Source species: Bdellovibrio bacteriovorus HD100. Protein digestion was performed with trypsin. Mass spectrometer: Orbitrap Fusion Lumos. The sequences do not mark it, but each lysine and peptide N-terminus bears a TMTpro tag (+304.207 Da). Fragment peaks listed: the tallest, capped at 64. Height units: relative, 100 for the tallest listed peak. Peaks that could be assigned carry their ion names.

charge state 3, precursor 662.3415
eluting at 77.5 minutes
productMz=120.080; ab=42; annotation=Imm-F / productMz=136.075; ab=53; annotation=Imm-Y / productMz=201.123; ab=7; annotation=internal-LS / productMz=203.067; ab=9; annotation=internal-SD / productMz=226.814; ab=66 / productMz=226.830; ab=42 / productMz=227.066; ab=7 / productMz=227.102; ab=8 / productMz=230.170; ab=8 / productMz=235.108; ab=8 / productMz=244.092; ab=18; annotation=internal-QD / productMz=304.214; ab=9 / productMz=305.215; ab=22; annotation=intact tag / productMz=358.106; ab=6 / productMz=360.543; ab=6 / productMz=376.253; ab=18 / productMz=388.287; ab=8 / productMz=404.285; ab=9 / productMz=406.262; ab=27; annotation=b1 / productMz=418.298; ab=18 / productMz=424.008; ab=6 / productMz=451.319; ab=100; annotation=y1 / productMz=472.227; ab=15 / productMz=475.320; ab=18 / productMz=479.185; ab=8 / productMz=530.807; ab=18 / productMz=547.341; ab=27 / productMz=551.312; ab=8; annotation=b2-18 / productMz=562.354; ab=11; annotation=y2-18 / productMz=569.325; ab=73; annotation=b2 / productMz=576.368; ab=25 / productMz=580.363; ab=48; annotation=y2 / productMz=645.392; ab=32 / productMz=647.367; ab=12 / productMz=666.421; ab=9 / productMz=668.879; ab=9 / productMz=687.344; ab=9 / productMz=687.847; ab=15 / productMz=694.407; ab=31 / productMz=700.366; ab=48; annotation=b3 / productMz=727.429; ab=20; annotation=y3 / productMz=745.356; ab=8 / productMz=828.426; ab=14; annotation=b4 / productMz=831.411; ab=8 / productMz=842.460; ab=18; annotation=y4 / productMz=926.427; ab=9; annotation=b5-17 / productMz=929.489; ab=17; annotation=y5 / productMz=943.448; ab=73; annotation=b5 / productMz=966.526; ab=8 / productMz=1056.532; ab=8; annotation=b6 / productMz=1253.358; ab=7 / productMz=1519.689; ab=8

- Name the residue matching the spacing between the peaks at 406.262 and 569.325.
  The distance between the peaks is 163.063, which fits the residue mass of tyrosine (Y), 163.063.

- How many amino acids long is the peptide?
  11 residues in total.

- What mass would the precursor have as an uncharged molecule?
  1984.003 Da, i.e. (m/z − 1.00728) × 3.

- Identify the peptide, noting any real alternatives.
  TYMQDLSDFEK - firm

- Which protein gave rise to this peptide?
  Putative aminopeptidase (Bd0755, Q6MPT6), residues 303 to 313.

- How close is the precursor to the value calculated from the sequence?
  A theoretical m/z of 662.3442 puts the error at -4.1 ppm.

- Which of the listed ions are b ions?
  b1, b2, b3, b4, b5 and b6.

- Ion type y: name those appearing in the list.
  y1, y2, y3, y4 and y5.